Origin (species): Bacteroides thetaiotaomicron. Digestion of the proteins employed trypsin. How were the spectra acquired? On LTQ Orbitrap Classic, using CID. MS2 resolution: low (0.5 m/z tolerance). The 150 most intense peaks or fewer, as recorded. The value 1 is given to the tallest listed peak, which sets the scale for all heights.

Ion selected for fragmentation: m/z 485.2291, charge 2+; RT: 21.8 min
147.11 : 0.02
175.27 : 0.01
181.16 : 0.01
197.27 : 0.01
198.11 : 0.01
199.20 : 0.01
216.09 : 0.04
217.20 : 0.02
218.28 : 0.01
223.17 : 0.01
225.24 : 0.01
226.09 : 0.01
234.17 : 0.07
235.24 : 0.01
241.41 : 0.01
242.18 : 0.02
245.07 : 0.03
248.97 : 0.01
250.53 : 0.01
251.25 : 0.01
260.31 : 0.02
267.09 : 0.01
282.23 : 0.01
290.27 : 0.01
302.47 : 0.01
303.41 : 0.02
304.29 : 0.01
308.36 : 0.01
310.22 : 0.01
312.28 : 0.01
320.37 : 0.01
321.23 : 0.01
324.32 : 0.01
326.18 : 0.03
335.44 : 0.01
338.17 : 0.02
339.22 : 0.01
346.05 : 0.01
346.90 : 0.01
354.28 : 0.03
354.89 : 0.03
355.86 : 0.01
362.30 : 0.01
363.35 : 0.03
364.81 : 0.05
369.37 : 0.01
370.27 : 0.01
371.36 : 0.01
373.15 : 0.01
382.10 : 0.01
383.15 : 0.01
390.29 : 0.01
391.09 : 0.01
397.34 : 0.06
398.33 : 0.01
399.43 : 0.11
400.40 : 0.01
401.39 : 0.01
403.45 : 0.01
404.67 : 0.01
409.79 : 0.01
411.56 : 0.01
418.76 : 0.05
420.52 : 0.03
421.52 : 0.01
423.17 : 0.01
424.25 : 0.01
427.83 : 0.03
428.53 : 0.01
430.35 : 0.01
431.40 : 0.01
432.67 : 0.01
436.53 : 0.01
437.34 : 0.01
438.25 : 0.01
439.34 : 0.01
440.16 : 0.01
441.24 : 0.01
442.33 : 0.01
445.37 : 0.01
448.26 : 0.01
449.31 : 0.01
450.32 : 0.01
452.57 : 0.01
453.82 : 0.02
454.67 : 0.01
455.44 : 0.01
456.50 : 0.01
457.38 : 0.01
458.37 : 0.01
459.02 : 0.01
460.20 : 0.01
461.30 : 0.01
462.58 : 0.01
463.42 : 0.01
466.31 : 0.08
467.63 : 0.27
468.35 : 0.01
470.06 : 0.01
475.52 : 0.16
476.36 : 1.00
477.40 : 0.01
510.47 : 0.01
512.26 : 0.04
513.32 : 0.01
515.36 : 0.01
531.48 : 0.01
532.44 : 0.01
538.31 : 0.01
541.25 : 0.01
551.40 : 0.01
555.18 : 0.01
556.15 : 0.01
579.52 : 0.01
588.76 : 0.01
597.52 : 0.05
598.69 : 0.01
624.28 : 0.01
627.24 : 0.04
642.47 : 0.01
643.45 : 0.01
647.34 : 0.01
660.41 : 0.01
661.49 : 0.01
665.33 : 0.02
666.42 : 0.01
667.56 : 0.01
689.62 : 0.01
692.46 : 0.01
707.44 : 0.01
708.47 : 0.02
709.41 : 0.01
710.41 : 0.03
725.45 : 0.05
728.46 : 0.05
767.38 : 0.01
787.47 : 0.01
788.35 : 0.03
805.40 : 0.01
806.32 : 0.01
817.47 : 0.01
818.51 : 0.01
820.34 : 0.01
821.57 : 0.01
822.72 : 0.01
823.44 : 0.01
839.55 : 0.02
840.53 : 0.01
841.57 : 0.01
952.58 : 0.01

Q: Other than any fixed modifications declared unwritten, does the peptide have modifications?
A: No modifications to list.

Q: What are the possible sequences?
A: QLTDDSYK
P(correct): 99%
Close rivals: none

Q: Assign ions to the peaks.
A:
m/z 326.18: b3-NH3
m/z 364.81: y6²⁺
m/z 397.34: y3
m/z 398.33: y3 13C
m/z 476.36: p-H2O²⁺
m/z 512.26: y4
m/z 513.32: y4 13C
m/z 627.24: y5
m/z 710.41: y6-H2O
m/z 728.46: y6

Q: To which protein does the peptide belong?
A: DUF4488 domain-containing protein (K0H07_06110, A0AAW4Z4P7), residues 89 to 96; the same sequence is also encoded elsewhere (other genes: 1).

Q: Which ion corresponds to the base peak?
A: m/z 476.36 is labelled p-H2O²⁺, which refers to the whole peptide after loss of water.